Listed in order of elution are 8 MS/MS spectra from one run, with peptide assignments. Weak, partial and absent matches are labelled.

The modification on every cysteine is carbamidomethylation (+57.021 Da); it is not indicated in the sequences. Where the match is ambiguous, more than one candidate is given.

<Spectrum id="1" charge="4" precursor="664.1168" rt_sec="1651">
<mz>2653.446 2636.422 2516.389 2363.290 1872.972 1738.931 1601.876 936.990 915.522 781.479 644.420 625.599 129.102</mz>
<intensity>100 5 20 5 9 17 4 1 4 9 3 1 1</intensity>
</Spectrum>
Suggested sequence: TTTRKIVDGRVVSETNDTRVLRH
Confidence: low, 60%
Lower-ranked matches: none of these - low, 40%
What each peak is:
| m/z | ion |
|---|---|
| 781.479 | y6 |
| 1738.931 | y15 |
| 915.522 | b8 |
| 1872.972 | b17 |
| 936.990 | b17^2+ |
| 2653.446 | precursor |

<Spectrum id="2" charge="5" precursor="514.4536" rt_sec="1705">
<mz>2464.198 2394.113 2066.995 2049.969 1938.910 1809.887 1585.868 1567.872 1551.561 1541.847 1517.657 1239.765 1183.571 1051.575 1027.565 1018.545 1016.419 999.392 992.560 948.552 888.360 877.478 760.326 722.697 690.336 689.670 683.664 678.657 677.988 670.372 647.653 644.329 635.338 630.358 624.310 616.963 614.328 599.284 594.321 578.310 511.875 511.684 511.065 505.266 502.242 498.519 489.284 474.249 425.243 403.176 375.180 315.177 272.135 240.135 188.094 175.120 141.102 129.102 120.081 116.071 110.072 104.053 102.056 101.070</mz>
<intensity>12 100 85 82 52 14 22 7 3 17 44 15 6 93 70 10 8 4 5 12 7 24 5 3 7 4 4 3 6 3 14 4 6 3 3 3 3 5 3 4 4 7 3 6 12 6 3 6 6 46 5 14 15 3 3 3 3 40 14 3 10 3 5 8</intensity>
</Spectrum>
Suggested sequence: RDMVQETQREEDHRREGLQVG
Confidence: fairly high, 90%
What each peak is:
| m/z | ion |
|---|---|
| 1051.575 | y9 |
| 1809.887 | y15 |
| 1938.910 | y16 |
| 2066.995 | y17 |
| 689.670 | y17^3+ |
| 722.697 | y18^3+ |
| 272.135 | b2 |
| 403.176 | b3 |
| 502.242 | b4 |
| 1517.657 | b12 |
| 2394.113 | b19 |
| 2049.969 | y17-NH3 |
| 375.180 | a3 |
| 474.249 | a4 |
| 101.070 | immonium Q |
| 102.056 | immonium E |
| 104.053 | immonium M |
| 110.072 | immonium H |

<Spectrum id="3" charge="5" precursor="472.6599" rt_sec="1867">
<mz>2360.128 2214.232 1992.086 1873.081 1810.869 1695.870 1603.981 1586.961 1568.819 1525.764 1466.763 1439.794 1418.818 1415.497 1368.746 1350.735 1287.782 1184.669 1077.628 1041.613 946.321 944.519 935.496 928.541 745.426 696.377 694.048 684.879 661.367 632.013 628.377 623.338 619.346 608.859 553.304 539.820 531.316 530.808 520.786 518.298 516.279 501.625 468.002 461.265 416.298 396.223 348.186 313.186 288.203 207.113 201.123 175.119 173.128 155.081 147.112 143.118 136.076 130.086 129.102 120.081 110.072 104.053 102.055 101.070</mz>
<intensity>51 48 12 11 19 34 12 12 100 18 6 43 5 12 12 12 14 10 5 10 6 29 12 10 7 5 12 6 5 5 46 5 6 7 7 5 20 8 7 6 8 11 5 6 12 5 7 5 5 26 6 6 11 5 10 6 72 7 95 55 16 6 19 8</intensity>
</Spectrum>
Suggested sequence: AAAERRRLYPPSAEYPDLRK
Confidence: fairly high, 90%
What each peak is:
| m/z | ion |
|---|---|
| 147.112 | y1 |
| 416.298 | y3 |
| 628.377 | y5 |
| 396.223 | y6^2+ |
| 1184.669 | b10 |
| 1368.746 | b12 |
| 684.879 | b12^2+ |
| 1439.794 | b13 |
| 1568.819 | b14 |
| 129.102 | y1-H2O |
| 130.086 | y1-NH3 |
| 1350.735 | b12-H2O |
| 102.055 | immonium E |
| 136.076 | immonium Y |

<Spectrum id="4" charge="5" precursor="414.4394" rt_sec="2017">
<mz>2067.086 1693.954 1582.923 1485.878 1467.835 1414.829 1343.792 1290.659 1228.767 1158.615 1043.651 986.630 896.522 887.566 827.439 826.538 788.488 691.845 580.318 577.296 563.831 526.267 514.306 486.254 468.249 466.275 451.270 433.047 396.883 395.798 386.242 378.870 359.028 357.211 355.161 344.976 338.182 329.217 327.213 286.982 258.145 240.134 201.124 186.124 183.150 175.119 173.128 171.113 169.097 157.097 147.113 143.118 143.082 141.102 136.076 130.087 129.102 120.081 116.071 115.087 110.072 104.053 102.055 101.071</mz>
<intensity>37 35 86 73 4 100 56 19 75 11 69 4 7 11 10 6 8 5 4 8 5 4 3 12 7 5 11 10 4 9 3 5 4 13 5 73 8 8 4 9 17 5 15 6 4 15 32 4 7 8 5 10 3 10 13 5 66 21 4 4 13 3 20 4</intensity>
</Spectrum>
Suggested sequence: TVGVEPAADGKGVVVVMKRR
Confidence: high, 99%
What each peak is:
| m/z | ion |
|---|---|
| 175.119 | y1 |
| 788.488 | y6 |
| 887.566 | y7 |
| 986.630 | y8 |
| 1043.651 | y9 |
| 1228.767 | y11 |
| 1343.792 | y12 |
| 1414.829 | y13 |
| 1485.878 | y14 |
| 1582.923 | y15 |
| 201.124 | b2 |
| 258.145 | b3 |
| 357.211 | b4 |
| 486.254 | b5 |
| 1693.954 | y16-H2O |
| 240.134 | b3-H2O |
| 468.249 | b5-H2O |
| 173.128 | a2 |
| 329.217 | a4 |
| 115.087 | internal AA-CO |
| 129.102 | internal VG-CO |
| 141.102 | internal PA-CO |
| 143.082 | internal AA |
| 157.097 | internal VG |
| 169.097 | internal PA |
| 186.124 | internal GK |
| 355.161 | internal PAAD |
| 102.055 | immonium E |
| 104.053 | immonium M |

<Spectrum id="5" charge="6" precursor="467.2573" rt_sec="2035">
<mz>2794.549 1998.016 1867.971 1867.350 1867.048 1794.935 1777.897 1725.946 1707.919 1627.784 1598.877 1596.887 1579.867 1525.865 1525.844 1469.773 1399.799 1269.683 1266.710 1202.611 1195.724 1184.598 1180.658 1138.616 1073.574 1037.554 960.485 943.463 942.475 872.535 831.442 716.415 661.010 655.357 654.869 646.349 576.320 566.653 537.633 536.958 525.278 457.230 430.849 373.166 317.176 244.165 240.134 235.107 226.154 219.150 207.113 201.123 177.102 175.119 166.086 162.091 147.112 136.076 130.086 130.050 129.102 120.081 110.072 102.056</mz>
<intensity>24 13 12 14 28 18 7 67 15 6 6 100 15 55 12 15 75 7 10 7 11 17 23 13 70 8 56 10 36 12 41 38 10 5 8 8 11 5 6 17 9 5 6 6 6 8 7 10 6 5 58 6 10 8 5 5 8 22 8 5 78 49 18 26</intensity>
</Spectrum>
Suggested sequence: KKQLVRQVREMEAELEDERKQR
Confidence: fairly high, 90%
What each peak is:
| m/z | ion |
|---|---|
| 175.119 | y1 |
| 716.415 | y5 |
| 831.442 | y6 |
| 960.485 | y7 |
| 1073.574 | y8 |
| 1202.611 | y9 |
| 129.102 | b2^2+ |
| 1525.865 | b12 |
| 1596.887 | b13 |
| 1725.946 | b14 |
| 942.475 | y7-H2O |
| 943.463 | y7-NH3 |
| 1184.598 | y9-H2O |
| 1579.867 | b13-NH3 |
| 1707.919 | b14-H2O |
| 102.056 | immonium E |

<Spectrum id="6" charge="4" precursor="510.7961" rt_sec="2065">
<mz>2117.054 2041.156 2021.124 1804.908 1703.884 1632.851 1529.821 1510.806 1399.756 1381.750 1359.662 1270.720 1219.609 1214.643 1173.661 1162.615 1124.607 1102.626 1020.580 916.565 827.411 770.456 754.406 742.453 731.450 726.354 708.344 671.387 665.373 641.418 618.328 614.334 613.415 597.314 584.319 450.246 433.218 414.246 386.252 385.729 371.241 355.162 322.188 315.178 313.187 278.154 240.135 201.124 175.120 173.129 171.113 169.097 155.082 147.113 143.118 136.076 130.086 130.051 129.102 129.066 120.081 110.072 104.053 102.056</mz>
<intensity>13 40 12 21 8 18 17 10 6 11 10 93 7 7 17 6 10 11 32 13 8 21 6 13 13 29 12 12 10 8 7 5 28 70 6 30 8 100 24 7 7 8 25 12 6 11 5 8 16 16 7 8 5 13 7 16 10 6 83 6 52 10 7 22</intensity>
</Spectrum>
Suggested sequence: RKTVGVEPAADGKGVVVVMK
Confidence: fairly high, 90%
What each peak is:
| m/z | ion |
|---|---|
| 147.113 | y1 |
| 278.154 | y2 |
| 731.450 | y7 |
| 916.565 | y9 |
| 1102.626 | y11 |
| 1173.661 | y12 |
| 1270.720 | y13 |
| 1399.756 | y14 |
| 386.252 | b3 |
| 770.456 | b7 |
| 385.729 | b7^2+ |
| 1124.607 | b11 |
| 129.102 | y1-H2O |
| 130.086 | y1-NH3 |
| 1381.750 | y14-H2O |
| 742.453 | a7 |
| 1020.580 | precursor^2+ |
| 240.135 | internal PAA |
| 355.162 | internal PAAD |
| 102.056 | immonium E |
| 104.053 | immonium M |

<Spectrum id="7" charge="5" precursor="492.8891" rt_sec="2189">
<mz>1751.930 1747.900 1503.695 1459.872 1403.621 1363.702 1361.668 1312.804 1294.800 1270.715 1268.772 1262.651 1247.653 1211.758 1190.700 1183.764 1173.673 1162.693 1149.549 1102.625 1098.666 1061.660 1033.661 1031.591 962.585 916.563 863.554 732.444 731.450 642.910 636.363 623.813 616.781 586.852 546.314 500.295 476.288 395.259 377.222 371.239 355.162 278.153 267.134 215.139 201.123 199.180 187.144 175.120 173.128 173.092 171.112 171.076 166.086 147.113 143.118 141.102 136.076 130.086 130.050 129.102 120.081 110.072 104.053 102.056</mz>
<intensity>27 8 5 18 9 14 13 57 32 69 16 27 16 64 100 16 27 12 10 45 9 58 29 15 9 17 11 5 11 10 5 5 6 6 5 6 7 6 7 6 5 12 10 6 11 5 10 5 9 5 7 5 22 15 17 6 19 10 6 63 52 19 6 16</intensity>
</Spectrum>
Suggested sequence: GLIHRKTVGVEPAADGKGVVVVMK
Confidence: high, 99%
What each peak is:
| m/z | ion |
|---|---|
| 147.113 | y1 |
| 278.153 | y2 |
| 377.222 | y3 |
| 476.288 | y4 |
| 731.450 | y7 |
| 916.563 | y9 |
| 1031.591 | y10 |
| 1102.625 | y11 |
| 1173.673 | y12 |
| 1270.715 | y13 |
| 171.112 | b2 |
| 962.585 | b9 |
| 1061.660 | b10 |
| 1190.700 | b11 |
| 129.102 | y1-H2O |
| 130.086 | y1-NH3 |
| 586.852 | b11-H2O^2+ |
| 143.118 | a2 |
| 1033.661 | a10 |
| 355.162 | internal PAAD |
| 102.056 | immonium E |
| 104.053 | immonium M |
| 110.072 | immonium H |

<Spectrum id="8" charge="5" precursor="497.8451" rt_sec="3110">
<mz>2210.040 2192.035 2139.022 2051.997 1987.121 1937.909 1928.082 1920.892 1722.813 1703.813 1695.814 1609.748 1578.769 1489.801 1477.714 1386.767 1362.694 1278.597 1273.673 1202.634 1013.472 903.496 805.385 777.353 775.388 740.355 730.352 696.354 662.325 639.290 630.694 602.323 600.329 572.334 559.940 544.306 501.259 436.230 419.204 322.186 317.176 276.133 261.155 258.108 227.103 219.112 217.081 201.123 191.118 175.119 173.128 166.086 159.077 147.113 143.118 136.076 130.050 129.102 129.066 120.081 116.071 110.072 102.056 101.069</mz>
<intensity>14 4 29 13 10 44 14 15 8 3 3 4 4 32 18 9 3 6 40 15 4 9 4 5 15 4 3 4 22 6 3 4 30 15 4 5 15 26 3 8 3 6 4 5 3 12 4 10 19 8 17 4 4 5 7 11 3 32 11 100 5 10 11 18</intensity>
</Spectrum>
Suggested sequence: AFASLSELHCDKLHVDPENFR
Confidence: fairly high, 90%
What each peak is:
| m/z | ion |
|---|---|
| 175.119 | y1 |
| 322.186 | y2 |
| 436.230 | y3 |
| 662.325 | y5 |
| 777.353 | y6 |
| 1013.472 | y8 |
| 219.112 | b2 |
| 1609.748 | b14 |
| 805.385 | b14^2+ |
| 1920.892 | b17 |
| 419.204 | y3-NH3 |
| 191.118 | a2 |
| 102.056 | immonium E |
| 110.072 | immonium H |
| 120.081 | immonium F |

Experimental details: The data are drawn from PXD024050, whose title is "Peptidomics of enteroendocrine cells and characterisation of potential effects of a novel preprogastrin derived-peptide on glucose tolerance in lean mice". Sample origin: Mus musculus. No protease was added before measurement. MS used: Q Exactive.